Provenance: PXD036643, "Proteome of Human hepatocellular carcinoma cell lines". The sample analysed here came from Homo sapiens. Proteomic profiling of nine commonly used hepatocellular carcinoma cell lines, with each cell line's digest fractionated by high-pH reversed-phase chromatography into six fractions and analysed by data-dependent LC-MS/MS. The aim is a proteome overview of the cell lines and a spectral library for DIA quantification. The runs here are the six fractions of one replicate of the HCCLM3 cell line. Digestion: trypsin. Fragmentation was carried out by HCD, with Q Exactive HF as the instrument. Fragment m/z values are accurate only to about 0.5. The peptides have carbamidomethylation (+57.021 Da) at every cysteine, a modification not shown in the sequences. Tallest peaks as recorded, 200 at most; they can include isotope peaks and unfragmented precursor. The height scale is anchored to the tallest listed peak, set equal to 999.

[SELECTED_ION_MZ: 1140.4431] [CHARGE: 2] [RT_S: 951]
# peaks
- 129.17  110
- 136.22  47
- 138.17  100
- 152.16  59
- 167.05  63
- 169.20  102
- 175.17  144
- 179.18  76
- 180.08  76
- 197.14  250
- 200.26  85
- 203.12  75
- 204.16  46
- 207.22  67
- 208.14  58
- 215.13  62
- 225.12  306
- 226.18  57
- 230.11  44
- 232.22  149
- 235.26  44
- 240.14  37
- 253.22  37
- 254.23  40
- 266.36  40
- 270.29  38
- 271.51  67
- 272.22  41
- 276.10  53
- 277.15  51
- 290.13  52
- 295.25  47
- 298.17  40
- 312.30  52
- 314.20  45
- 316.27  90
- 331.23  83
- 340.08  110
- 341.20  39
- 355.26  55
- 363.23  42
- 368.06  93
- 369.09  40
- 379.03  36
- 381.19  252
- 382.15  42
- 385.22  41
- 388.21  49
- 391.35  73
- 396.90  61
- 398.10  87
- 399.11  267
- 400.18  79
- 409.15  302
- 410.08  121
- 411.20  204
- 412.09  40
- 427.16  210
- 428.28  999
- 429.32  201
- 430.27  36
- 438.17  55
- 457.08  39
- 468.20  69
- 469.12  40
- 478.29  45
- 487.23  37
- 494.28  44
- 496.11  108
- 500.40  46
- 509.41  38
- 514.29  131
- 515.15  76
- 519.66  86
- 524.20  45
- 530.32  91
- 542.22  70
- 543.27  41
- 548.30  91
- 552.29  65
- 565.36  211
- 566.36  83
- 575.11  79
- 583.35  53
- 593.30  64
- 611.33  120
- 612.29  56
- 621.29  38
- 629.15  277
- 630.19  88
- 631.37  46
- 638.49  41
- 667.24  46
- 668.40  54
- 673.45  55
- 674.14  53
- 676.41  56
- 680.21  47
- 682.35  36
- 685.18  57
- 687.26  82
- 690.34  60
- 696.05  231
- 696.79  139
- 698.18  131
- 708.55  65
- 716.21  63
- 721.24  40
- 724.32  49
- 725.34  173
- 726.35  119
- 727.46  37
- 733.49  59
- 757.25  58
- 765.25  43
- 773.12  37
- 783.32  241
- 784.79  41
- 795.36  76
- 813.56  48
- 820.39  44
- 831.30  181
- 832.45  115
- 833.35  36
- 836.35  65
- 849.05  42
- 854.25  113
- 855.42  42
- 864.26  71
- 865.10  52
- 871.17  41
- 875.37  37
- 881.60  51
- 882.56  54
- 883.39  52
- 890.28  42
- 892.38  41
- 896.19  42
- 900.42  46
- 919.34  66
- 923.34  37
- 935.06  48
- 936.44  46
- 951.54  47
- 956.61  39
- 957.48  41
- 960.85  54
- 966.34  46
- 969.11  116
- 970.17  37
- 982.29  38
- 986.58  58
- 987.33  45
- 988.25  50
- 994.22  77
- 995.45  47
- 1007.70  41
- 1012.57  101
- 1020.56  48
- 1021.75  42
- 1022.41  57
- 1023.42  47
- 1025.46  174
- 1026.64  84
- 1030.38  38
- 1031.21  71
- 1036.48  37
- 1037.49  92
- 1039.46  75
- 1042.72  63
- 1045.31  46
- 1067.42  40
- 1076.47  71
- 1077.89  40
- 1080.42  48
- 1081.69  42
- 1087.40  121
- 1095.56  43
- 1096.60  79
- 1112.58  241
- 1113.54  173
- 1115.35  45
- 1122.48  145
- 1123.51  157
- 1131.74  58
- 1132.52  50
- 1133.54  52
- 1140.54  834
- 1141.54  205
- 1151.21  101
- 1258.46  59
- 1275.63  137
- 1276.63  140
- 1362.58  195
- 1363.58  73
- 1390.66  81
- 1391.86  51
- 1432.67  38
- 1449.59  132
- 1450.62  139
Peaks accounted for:
- y(1), 175.17
- y(2), 232.22
- y(3), 331.23
- y(4), 428.28
- y(5), 565.36
- y(6), 725.34
- y(9), 1025.46
- y(10), 1112.58
- y(11), 1275.63
- y(12), 1362.58
- y(13), 1449.59
- b(2), 203.12
- b(3), 290.13
- b(4), 427.16
- b(5), 514.29
- b(6), 629.15
- b(7), 716.21
- b(8), 831.30
- y(2)-NH3, 215.13
- y(3)-NH3, 314.20
- y(5)-NH3, 548.30
- b(4)-H2O, 409.15
- b(5)-H2O, 496.11
- b(7)-H2O, 698.18
- a(4), 399.11
- y(4) iso1, 429.32
- y(5) iso1, 566.36
- b(6) iso1, 630.19
- b(8) iso1, 832.45
- y(9) iso1, 1026.64
- y(10) iso1, 1113.54
- y(12) iso1, 1363.58
- y(13) iso1, 1450.62
Peptide call: SDSHSDSDSSYSGNECHPVGR - 0.99
Chemical formula: C88H130N30O40S | Precursor error: -2.8 ppm | Intensity explained: 32% | Cleavages seen: 17 of 20 | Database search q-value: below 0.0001 | Species: Homo sapiens | Measured neutral mass: 2278.872 Da | Residues whose order the peaks leave open: S1-D2, G13-E15